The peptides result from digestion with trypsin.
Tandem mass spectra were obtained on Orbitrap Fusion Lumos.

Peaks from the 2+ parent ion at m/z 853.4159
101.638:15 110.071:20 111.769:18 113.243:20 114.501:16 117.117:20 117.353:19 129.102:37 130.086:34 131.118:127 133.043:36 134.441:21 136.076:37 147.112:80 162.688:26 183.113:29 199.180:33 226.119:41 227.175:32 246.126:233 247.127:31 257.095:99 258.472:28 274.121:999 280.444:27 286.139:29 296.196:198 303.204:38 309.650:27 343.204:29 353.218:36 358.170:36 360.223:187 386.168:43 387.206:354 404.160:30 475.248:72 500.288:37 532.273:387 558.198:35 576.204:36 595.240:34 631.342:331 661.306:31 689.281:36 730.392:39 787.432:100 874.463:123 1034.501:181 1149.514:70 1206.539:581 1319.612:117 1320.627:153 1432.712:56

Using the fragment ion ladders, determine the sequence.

Since the precursor at m/z 853.4159 has charge 2+, its neutral mass is 1704.817 Da.

The y series goes from the C-terminus, and its starting value is water plus a proton (19.018):
y1 147.112: +128.094 = K
y 303.204: +156.092 = possibly R, or G + V
y 360.223: +57.019 = G
y 475.248: +115.025 = D
y 532.273: +57.025 = G
y 631.342: +99.069 = V
y 787.432: +156.090 = possibly R, or G + V
y 874.463: +87.031 = S
y 1034.501: +160.038 = C(+57.02)
y 1149.514: +115.013 = D
y 1206.539: +57.025 = G
y 1319.612: +113.073 = L/I
y 1432.712: +113.100 = L/I
From the final y ion to the full peptide (MH+): 273.11 = possibly C(+57.02) + L/I, or S + W

b ions, from the N-terminus, starting at a proton (1.007):
b2 274.121: +273.114 = possibly C(+57.02) + L/I, or S + W
b3 387.206: +113.085 = L/I
b4 500.288: +113.082 = L/I

So far the sequence reads (273.114 Da)LLGDC(+57.02)S(156.090 Da)VGDG(156.092 Da)K, with masses in place of the unread parts. Mass does not tell L from I, so L stands for either.

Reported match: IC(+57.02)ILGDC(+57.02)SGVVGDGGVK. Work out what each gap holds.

IC(+57.02) weighs 273.115, for the gap of 273.114.
GV weighs 156.090, for the gap of 156.090.
GV weighs 156.090, for the gap of 156.092.
Total: 1704.817 Da calculated, 1704.817 Da from the precursor.

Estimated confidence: 99%
Annotated peaks:
* 129.102 = y1-H2O
* 130.086 = y1-NH3
* 133.043 = imm(C(cam))
* 147.112 = y1
* 199.180 = internal IL-CO
* 227.175 = internal IL
* 246.126 = a2
* 247.127 = a2 13C
* 274.121 = b2
* 286.139 = internal LGD
* 303.204 = y3
* 343.204 = y4-NH3
* 360.223 = y4
* 387.206 = b3
* 404.160 = internal C(+57.02)SGV
* 475.248 = y5
* 500.288 = b4
* 532.273 = y6
* 631.342 = y7
* 787.432 = y9
* 874.463 = y10
* 1034.501 = y11
* 1149.514 = y12
* 1206.539 = y13
* 1319.612 = y14
* 1432.712 = y15